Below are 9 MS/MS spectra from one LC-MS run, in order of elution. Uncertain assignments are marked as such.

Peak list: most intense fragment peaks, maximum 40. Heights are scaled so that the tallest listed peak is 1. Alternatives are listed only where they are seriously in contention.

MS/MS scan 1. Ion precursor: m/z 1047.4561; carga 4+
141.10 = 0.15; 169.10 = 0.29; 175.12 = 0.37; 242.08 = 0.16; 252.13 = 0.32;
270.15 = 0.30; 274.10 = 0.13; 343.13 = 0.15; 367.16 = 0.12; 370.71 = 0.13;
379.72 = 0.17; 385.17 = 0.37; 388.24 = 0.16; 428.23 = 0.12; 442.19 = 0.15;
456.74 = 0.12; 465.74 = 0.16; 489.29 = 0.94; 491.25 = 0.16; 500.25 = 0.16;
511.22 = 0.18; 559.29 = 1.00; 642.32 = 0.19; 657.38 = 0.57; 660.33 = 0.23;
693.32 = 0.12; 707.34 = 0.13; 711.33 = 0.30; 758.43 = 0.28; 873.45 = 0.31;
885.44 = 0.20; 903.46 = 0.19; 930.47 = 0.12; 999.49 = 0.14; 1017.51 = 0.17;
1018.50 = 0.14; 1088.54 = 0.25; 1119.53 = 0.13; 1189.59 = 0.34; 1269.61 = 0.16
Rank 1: [TMT6plex]-SATPATDGSATPATDGS[Phospho]VT[Phospho]PATDGSIT[Phospho]PATDGSVTPATDR
Confidence: outside chance
Also possible: [TMT6plex]-SATPATDGSATPAT[Phospho]DGSVT[Phospho]PATDGSIT[Phospho]PATDGSVTPATDR, outside chance; [TMT6plex]-SATPATDGSATPAT[Phospho]DGS[Phospho]VTPATDGSIT[Phospho]PATDGSVTPATDR, outside chance; [TMT6plex]-SATPATDGSATPATDGS[Phospho]VT[Phospho]PATDGSITPAT[Phospho]DGSVTPATDR, outside chance
Assigned peaks, taking the likeliest candidate:
* 141.10 = int. PA-CO
* 169.10 = int. PA
* 175.12 = y1
* 252.13 = int. ATP-H2O
* 270.15 = int. ATP
* 274.10 = int. TDG
* 385.17 = int. PATD
* 388.24 = b2
* 442.19 = int. PATDG
* 489.29 = b3
* 559.29 = y5
* 642.32 = y6-H2O
* 657.38 = b5
* 660.33 = y6
* 758.43 = b6
* 873.45 = b7
* 885.44 = y9-H2O
* 903.46 = y9
* 930.47 = b8
* 999.49 = b9-H2O
* 1017.51 = b9
* 1088.54 = b10
* 1119.53 = y11
* 1189.59 = b11
* 1269.61 = y13-H2O

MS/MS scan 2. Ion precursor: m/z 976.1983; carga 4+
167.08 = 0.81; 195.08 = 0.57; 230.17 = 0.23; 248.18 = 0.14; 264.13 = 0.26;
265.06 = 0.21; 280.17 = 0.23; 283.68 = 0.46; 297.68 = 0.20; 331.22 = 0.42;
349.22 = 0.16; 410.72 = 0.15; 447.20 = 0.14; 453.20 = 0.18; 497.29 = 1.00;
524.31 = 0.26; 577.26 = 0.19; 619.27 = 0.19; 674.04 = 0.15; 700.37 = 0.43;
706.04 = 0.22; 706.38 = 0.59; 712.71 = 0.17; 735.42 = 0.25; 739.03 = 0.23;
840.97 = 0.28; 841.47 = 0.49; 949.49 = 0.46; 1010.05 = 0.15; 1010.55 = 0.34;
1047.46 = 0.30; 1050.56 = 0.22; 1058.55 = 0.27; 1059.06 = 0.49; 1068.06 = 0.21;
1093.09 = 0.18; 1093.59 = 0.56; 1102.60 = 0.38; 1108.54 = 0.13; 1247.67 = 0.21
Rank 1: [TMT6plex]-TPS[Phospho]PPEEPS[Phospho]PLPS[Phospho]PTAS[Phospho]PNHTLAPASPAPVRPR
Confidence: uncertain
Also possible: [TMT6plex]-TPS[Phospho]PPEEPS[Phospho]PLPS[Phospho]PT[Phospho]ASPNHTLAPASPAPVRPR, outside chance
Assigned peaks, taking the likeliest candidate:
* 230.17 = intact tag
* 331.22 = b1
* 453.20 = int. PPEE
* 497.29 = b3-H3PO4
* 524.31 = y10^2
* 577.26 = b3-H2O
* 735.42 = y14^2
* 840.97 = y16^2
* 841.47 = y16^2 isotope
* 949.49 = b7-H3PO4
* 1010.05 = y20-H3PO4^2
* 1010.55 = y20-H3PO4^2 isotope
* 1047.46 = b7

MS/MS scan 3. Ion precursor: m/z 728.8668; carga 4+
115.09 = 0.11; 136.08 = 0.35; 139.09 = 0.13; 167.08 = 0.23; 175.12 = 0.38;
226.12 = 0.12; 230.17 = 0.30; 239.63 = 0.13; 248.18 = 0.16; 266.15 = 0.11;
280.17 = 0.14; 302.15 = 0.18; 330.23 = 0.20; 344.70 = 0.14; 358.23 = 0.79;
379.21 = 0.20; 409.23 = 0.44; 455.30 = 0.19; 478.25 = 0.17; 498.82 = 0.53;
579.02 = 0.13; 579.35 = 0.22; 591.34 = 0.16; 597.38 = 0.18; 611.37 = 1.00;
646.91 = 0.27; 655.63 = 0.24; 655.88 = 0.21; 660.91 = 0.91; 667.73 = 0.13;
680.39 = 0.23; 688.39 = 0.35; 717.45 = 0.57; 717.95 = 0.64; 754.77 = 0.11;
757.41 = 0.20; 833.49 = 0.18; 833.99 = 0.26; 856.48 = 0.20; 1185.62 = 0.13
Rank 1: [TMT6plex]-QPPK[TMT6plex]SPQVLYS[Phospho]PVS[Phospho]PLS[Phospho]PHR
Confidence: favoured
Also possible: [TMT6plex]-QPPK[TMT6plex]SPQVLY[Phospho]SPVS[Phospho]PLS[Phospho]PHR, outside chance
Assigned peaks, taking the likeliest candidate:
* 136.08 = Y immonium
* 175.12 = y1
* 226.12 = int. PQ
* 230.17 = intact tag
* 239.63 = y4-H3PO4^2
* 330.23 = a1
* 344.70 = y6-H3PO4^2
* 358.23 = b1
* 409.23 = y3
* 455.30 = b4^2
* 478.25 = y4-H3PO4
* 498.82 = b5^2
* 591.34 = y5-H3PO4
* 611.37 = b7^2
* 660.91 = b8^2
* 688.39 = y6-H3PO4
* 717.45 = b9^2
* 717.95 = b9^2 isotope
* 833.49 = b11-H3PO4^2
* 833.99 = b11-H3PO4^2 isotope

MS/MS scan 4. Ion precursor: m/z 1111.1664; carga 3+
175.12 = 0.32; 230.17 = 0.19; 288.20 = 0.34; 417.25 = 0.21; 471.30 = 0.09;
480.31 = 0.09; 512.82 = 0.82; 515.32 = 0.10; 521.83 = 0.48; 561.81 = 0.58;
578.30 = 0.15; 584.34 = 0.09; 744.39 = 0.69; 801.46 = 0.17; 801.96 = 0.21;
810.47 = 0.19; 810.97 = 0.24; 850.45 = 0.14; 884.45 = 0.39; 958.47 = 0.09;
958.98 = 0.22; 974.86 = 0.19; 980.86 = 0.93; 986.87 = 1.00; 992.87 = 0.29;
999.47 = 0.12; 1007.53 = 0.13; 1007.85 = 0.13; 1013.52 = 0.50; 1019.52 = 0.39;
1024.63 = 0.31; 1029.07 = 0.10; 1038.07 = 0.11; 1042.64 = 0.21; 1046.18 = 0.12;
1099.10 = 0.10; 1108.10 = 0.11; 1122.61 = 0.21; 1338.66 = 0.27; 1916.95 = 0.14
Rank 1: [TMT6plex]-ERSK[TMT6plex]T[Phospho]PPS[Phospho]NLS[Phospho]PIEDAS[Phospho]PTEELR
Confidence: outside chance
Also possible: [TMT6plex]-ERS[Phospho]K[TMT6plex]T[Phospho]PPSNLS[Phospho]PIEDAS[Phospho]PTEELR, outside chance; [TMT6plex]-ERS[Phospho]K[TMT6plex]TPPS[Phospho]NLS[Phospho]PIEDAS[Phospho]PTEELR, outside chance; [TMT6plex]-ERS[Phospho]K[TMT6plex]T[Phospho]PPS[Phospho]NLSPIEDAS[Phospho]PTEELR, outside chance
Assigned peaks, taking the likeliest candidate:
* 175.12 = y1
* 230.17 = intact tag
* 288.20 = y2
* 417.25 = y3
* 471.30 = b4-H2O^2
* 480.31 = b4^2
* 515.32 = b2
* 521.83 = b5-H3PO4^2
* 561.81 = b5-H2O^2
* 584.34 = b3-H2O
* 744.39 = y6
* 884.45 = y8-H3PO4
* 999.47 = y9-H3PO4
* 1042.64 = b5-H3PO4
* 1122.61 = b5-H2O
* 1338.66 = y12-H3PO4

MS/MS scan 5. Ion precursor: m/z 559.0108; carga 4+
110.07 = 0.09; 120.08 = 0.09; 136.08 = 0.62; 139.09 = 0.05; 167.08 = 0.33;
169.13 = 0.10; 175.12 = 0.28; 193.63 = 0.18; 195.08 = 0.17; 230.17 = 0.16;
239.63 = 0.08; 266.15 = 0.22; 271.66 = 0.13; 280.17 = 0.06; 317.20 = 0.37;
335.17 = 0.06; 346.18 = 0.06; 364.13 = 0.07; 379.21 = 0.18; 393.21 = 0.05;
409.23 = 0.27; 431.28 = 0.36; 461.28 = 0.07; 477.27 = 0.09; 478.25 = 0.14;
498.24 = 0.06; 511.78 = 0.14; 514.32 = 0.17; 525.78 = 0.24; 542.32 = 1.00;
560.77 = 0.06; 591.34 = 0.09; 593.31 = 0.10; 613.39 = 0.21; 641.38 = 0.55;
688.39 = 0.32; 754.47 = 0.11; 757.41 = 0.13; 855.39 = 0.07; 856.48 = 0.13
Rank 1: [TMT6plex]-SPQVLYS[Phospho]PVS[Phospho]PLS[Phospho]PHR
Confidence: probable
Also possible: [TMT6plex]-SPQVLY[Phospho]SPVS[Phospho]PLS[Phospho]PHR, outside chance
Assigned peaks, taking the likeliest candidate:
* 110.07 = H immonium
* 136.08 = Y immonium
* 175.12 = y1
* 230.17 = intact tag
* 239.63 = y4-H3PO4^2
* 317.20 = b1
* 364.13 = int. S[Phospho]PV
* 409.23 = y3
* 478.25 = y4-H3PO4
* 514.32 = a3
* 542.32 = b3
* 591.34 = y5-H3PO4
* 613.39 = a4
* 641.38 = b4
* 688.39 = y6-H3PO4
* 754.47 = b5
* 855.39 = y7-H3PO4

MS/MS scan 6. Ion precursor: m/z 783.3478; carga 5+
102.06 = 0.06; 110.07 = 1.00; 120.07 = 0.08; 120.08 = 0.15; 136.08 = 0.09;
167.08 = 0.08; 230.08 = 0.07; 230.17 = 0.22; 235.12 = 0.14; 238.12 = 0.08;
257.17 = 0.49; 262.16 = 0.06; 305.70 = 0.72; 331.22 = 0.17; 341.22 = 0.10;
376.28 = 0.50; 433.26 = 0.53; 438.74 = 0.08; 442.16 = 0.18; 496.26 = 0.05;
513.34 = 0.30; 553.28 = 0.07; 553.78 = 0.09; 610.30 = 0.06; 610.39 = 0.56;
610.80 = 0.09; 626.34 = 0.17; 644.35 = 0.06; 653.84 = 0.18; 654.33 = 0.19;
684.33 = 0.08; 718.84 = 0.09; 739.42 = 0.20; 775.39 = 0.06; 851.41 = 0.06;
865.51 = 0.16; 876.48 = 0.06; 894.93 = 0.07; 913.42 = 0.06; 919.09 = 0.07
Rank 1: [TMT6plex]-TPS[Phospho]ELHNDNFS[Phospho]LS[Phospho]TIAEGSHPNDDPSAPHK[TMT6plex]
Confidence: outside chance
Also possible: [TMT6plex]-TPS[Phospho]ELHNDNFS[Phospho]LSTIAEGS[Phospho]HPNDDPSAPHK[TMT6plex], outside chance; [TMT6plex]-TPS[Phospho]ELHNDNFSLS[Phospho]TIAEGS[Phospho]HPNDDPSAPHK[TMT6plex], outside chance; [TMT6plex]-TPS[Phospho]ELHNDNFS[Phospho]LST[Phospho]IAEGSHPNDDPSAPHK[TMT6plex], outside chance
Assigned peaks, taking the likeliest candidate:
* 102.06 = E immonium
* 110.07 = H immonium
* 120.08 = F immonium
* 230.08 = int. ND
* 230.17 = intact tag
* 235.12 = int. HP
* 257.17 = y2^2
* 305.70 = y3^2
* 331.22 = b1
* 341.22 = y4^2
* 376.28 = y1
* 433.26 = y6^2
* 438.74 = b6-H3PO4^2
* 442.16 = int. PNDD
* 513.34 = y2
* 553.28 = b8-H3PO4^2
* 610.30 = b9-H3PO4^2
* 610.39 = y3
* 626.34 = b4-H3PO4
* 653.84 = y10^2
* 654.33 = y10^2 isotope
* 739.42 = b5-H3PO4
* 865.51 = y6
* 876.48 = b6-H3PO4

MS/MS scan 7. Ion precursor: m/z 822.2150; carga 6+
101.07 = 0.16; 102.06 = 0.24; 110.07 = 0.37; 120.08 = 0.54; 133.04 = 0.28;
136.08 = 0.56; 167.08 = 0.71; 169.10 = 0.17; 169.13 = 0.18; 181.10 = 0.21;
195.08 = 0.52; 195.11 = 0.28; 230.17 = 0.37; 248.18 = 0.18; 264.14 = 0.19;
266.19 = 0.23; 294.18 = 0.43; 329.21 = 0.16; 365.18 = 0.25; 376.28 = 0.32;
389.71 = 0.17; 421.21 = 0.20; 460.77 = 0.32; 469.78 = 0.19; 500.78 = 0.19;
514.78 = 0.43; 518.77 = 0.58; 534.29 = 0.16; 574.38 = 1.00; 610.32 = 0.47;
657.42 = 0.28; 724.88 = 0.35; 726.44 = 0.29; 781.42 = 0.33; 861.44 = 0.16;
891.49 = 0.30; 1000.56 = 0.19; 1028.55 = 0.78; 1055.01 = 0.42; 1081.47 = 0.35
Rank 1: [TMT6plex]-EGGHPALHPPPELC[Carbamidomethyl]SQGDPPVPS[Phospho]PPPDLESYFT[Phospho]PPST[Phospho]PTK[TMT6plex]
Confidence: uncertain
Also possible: [TMT6plex]-EGGHPALHPPPELC[Carbamidomethyl]SQGDPPVPS[Phospho]PPPDLES[Phospho]YFTPPST[Phospho]PTK[TMT6plex], outside chance; [TMT6plex]-EGGHPALHPPPELC[Carbamidomethyl]SQGDPPVPSPPPDLES[Phospho]YFT[Phospho]PPST[Phospho]PTK[TMT6plex], outside chance; [TMT6plex]-EGGHPALHPPPELC[Carbamidomethyl]SQGDPPVPS[Phospho]PPPDLESY[Phospho]FTPPST[Phospho]PTK[TMT6plex], outside chance
Assigned peaks, taking the likeliest candidate:
* 101.07 = Q immonium
* 102.06 = E immonium
* 110.07 = H immonium
* 120.08 = F immonium
* 133.04 = C(cam) immonium
* 136.08 = Y immonium
* 169.10 = int. PA
* 195.11 = int. PP
* 230.17 = intact tag
* 294.18 = int. PPV
* 329.21 = y4-H3PO4^2
* 376.28 = y1
* 389.71 = b6^2
* 421.21 = int. PPPE
* 469.78 = y7-H3PO4^2
* 514.78 = b8^2
* 518.77 = y7^2
* 534.29 = int. PPPEL
* 574.38 = y3
* 610.32 = b4
* 657.42 = y4-H3PO4
* 724.88 = b12^2
* 781.42 = b13^2
* 861.44 = b14^2
* 891.49 = b7
* 1000.56 = a8
* 1028.55 = b8
* 1055.01 = b18^2

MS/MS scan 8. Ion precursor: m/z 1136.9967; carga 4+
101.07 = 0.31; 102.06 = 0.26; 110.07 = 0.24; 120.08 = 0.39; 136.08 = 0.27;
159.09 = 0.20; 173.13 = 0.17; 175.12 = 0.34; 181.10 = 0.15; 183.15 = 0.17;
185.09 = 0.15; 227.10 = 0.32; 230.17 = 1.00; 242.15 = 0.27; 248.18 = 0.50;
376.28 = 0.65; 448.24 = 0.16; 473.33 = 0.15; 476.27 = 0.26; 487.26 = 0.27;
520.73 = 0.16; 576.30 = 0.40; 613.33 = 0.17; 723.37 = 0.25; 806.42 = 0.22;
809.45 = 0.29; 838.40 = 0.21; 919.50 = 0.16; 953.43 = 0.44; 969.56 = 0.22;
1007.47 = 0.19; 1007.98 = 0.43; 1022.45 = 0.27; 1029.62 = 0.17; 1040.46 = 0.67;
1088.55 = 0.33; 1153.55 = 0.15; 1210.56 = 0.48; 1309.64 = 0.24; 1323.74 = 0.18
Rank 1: [TMT6plex]-SMQFDDSIGVLQANSQGFT[Phospho]PPGMDRSS[Phospho]PDNS[Phospho]PVHGMLR
Confidence: outside chance
Also possible: [TMT6plex]-SMQFDDSIGVLQANSQGFTPPGMDRS[Phospho]S[Phospho]PDNS[Phospho]PVHGMLR, outside chance; [TMT6plex]-SMQFDDSIGVLQANS[Phospho]QGFTPPGMDRSS[Phospho]PDNS[Phospho]PVHGMLR, outside chance; [TMT6plex]-SMQFDDSIGVLQANSQGFT[Phospho]PPGMDRS[Phospho]SPDNS[Phospho]PVHGMLR, outside chance
Assigned peaks, taking the likeliest candidate:
* 101.07 = Q immonium
* 110.07 = H immonium
* 120.08 = F immonium
* 175.12 = y1
* 230.17 = intact tag
* 242.15 = int. LQ
* 448.24 = b2
* 476.27 = y4
* 576.30 = b3
* 613.33 = y5
* 723.37 = b4
* 809.45 = y7
* 838.40 = b5
* 953.43 = b6
* 1022.45 = b7-H2O
* 1040.46 = b7
* 1153.55 = b8
* 1210.56 = b9
* 1309.64 = b10

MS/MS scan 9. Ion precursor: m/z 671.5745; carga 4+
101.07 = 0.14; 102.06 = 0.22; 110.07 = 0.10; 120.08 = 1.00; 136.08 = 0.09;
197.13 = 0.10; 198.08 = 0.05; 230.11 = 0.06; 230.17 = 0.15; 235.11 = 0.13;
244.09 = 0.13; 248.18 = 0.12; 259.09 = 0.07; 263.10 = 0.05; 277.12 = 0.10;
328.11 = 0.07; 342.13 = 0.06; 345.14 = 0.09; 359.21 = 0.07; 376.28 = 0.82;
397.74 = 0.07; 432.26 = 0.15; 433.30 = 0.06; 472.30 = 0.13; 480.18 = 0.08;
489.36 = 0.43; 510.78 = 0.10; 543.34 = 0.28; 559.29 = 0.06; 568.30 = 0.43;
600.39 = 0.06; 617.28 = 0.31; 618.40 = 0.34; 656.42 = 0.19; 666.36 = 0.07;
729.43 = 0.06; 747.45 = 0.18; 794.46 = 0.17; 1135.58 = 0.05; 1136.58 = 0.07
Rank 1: [TMT6plex]-ELALS[Phospho]S[Phospho]PEDLTQDFEELK[TMT6plex] selected as M+1
Confidence: probable
Assigned peaks:
* 101.07 = Q immonium
* 102.06 = E immonium
* 120.08 = F immonium
* 230.11 = int. TQ
* 230.17 = intact tag
* 235.11 = int. DF-CO
* 244.09 = int. QD
* 259.09 = int. EE
* 263.10 = int. DF
* 277.12 = int. FE
* 342.13 = int. PED
* 345.14 = int. TQD
* 359.21 = b1
* 376.28 = y1
* 472.30 = b2
* 489.36 = y2
* 543.34 = b3
* 600.39 = y3-H2O
* 618.40 = y3
* 656.42 = b4
* 729.43 = y4-H2O
* 747.45 = y4

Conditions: The sample derives from Mus musculus. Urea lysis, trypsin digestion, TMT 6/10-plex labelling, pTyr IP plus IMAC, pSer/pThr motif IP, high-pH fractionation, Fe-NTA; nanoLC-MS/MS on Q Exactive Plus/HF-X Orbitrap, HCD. Proteins were cut into peptides with trypsin. Fragmentation = HCD.